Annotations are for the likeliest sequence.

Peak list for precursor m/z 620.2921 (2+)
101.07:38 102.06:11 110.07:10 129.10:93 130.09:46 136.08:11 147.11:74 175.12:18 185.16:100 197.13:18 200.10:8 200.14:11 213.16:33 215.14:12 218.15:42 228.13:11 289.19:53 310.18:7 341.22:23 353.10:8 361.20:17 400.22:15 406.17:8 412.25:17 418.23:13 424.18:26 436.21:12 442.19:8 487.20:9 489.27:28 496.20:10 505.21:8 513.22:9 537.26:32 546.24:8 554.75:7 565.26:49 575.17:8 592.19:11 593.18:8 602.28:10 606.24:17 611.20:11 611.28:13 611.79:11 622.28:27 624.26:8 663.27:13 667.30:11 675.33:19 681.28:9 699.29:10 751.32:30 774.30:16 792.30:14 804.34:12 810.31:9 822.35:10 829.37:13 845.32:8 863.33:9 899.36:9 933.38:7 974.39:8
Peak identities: 101.07 [imm(Q)]; 102.06 [imm(E)]; 129.10 [y1-H2O+]; 130.09 [y1-NH3+]; 147.11 [y1+]; 185.16 [a2+]; 200.10 [internal QA]; 200.14 [y2-H2O+]; 213.16 [b2+]; 218.15 [y2+]; 228.13 [internal VQ]; 289.19 [y3+]; 341.22 [b3+]; 353.10 [internal QAE(al)]; 400.22 [y4-H2O+]; 412.25 [b4+]; 418.23 [y4+]; 489.27 [y5+]; 505.21 [y10-H2O++]; 537.26 [a5+]; 554.75 [y11-H2O++]; 565.26 [b5+]; 622.28 [b6+]; 675.33 [y7+]; 751.32 [b7+]; 804.34 [b8-H2O+]; 810.31 [y8-H2O+]; 822.35 [b8+]; 899.36 [y9+]; 933.38 [b9-H2O+]
Best match: IVQAEGEAEAAK, carrying an aluminium ion in place of three protons (+23.958 Da) at an undetermined site
Assignment confidence: probable
Protein match: Prohibitin-2 (PHB2, Q99623); Protein positions: 225-236; Organism: Homo sapiens; Precursor neutral mass: 1238.570 Da

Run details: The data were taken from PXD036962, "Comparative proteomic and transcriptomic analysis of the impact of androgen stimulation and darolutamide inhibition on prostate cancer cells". Sample organism: Homo sapiens. Sample conditions: strain: VCaP; material: prostate cancer cell line. Peptides were generated by digestion with trypsin. Measured on Q Exactive Plus (HCD).